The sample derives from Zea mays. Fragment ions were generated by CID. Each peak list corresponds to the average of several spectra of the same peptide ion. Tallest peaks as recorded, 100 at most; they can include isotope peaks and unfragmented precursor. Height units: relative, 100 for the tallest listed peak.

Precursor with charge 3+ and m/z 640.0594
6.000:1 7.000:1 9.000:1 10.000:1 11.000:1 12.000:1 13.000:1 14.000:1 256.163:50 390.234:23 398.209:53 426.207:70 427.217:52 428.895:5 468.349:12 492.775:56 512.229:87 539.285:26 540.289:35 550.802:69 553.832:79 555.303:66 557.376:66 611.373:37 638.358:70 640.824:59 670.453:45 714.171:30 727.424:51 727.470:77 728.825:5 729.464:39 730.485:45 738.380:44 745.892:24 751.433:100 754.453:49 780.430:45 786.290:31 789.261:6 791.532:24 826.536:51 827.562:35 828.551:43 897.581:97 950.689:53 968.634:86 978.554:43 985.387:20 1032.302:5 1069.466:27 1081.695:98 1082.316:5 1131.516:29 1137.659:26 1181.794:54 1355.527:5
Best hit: AQPAWALVLAAVGLLVAVR, 0.90
Elemental formula: C91H152N24O21; Monoisotopic mass: 1917.1564 Da; Share of listed intensity explained: 35%
Ions assigned:
1081.695 y11
897.581 y9
968.634 y10
727.470 y7
426.207 int PAWA
638.358 int PAWALV
557.376 y5
826.536 y8
256.163 int LAA
670.453 y6
738.380 b7
539.285 int PAWAL